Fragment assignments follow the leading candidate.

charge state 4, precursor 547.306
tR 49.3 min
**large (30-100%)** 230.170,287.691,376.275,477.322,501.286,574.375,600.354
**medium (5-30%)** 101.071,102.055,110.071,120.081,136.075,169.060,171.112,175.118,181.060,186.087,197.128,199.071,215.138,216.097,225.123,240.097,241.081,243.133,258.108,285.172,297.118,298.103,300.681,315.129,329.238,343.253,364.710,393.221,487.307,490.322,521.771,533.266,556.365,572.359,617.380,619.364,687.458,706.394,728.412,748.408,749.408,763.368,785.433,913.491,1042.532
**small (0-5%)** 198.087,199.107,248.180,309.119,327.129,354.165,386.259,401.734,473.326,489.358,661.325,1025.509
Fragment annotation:
* 376.275 = y1 +K[TMT6plex]
* 477.322 = y2 +T
* 574.375 = y3 +P
* 287.691 = y3(2+)
* 687.458 = y4 +L
* 329.238 = b1 +[TMT6plex]-V
* 386.259 = b2 +G
* 501.286 = b3 +D
* 600.354 = b4 +V
* 728.412 = b5 +Q
* 785.433 = b6 +G
* 913.491 = b7 +Q
* 1042.532 = b8 +E
* 556.365 = y3-H2O
* 1025.509 = b8-NH3
* 572.359 = a4
* 171.112 = int PT-CO
* 186.087 = int QG
* 198.087 = int SQ-H2O
* 199.107 = int PT
* 215.138 = int EL-CO
* 216.097 = int SQ
* 225.123 = int EL-H2O
* 240.097 = int QE-H2O
* 243.133 = int EL
* 258.108 = int QE
* 297.118 = int GQE-H2O
* 315.129 = int GQE
* 101.071 = immonium Q
* 102.055 = immonium E
* 230.170 = tag ion
Interpretation: [TMT6plex]-VGDVQGQELESQLPTK[TMT6plex] (99%)
Theoretical neutral mass: 2185.1996 Da
Intensity explained: 73%
Bonds covered: 12 of 15
Protein: Deubiquitinating protein VCPIP1 (Vcpip1, Q8CDG3)
Species: Mus musculus
Observed mass: 2185.195 Da

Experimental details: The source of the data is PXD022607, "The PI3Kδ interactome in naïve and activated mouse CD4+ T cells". Sample: Mus musculus. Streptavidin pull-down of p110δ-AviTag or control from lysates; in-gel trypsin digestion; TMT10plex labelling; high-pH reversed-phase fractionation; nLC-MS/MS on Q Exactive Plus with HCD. Conditions of this sample: material: CD4+ T cell blasts; extract: streptavidin affinity purification; mixed: p110δ-AviTag vs control pull-down, unstimulated vs TCR-stimulated. Enzymatic digestion was performed using trypsin. MS instrument: Q Exactive Plus | fragmentation: HCD.